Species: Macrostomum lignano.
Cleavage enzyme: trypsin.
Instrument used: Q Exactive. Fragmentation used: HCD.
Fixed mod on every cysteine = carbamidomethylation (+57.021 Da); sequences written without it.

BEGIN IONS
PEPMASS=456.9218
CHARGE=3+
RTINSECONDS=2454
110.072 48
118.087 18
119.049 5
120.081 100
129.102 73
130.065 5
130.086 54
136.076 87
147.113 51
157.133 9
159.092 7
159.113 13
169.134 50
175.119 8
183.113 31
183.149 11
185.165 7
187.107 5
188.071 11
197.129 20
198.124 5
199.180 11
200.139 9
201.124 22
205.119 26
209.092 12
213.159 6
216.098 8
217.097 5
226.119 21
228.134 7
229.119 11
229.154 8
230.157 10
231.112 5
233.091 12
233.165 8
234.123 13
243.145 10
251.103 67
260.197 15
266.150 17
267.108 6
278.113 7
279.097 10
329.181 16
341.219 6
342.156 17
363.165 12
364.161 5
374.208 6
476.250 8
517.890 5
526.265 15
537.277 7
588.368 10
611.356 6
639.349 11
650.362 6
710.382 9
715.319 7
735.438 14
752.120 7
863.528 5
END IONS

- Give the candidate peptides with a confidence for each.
  LDYNKFTNLIK
Confidence: 0.99

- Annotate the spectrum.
  imm(F): 120.081
y1-H2O: 129.102
y1-NH3: 130.086
imm(Y): 136.076
y1: 147.113
a2: 201.124
b2: 229.119
y2: 260.197
int TNL: 329.181
int NLI: 341.219
int FTN: 363.165
int FTNL: 476.250
y5: 588.368
y6: 735.438
y7: 863.528